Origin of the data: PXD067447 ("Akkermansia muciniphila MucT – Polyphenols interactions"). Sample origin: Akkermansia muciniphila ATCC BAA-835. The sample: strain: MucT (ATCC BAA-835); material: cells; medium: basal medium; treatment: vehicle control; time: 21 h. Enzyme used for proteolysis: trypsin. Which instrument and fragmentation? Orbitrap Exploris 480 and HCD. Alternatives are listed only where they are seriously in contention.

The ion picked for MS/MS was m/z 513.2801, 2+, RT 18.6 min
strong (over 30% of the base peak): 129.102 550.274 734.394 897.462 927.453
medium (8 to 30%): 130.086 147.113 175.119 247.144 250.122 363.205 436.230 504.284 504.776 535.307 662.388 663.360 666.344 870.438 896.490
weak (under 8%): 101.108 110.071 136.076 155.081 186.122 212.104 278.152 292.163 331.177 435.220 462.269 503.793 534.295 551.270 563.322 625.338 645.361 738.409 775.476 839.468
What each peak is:
y1 +R 175.12
y4 +GFG 436.23
y5 +N 550.27
y6 +I 663.36
y7 +A 734.39
y8 +Y 897.46
b2 +KY 292.16
b3 +A 363.21
a1 101.11
precursor-H2O(2+) 504.28
precursor-NH3(2+) 504.78
Imm-Y 136.08
Top candidate: KYAINGFGR [0.99]
Mods: none
Elemental formula: C47H72N14O12
Theoretical neutral mass: 1024.5454 Da
Explained intensity: 48%
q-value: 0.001
Source protein: Glyceraldehyde-3-phosphate dehydrogenase (Amuc_1417, B2UKW7)
Residues: 3-11
Observed mass: 1024.546 Da
Specificity: one end was not made by the enzyme
Stretches of unproven order: G6-G8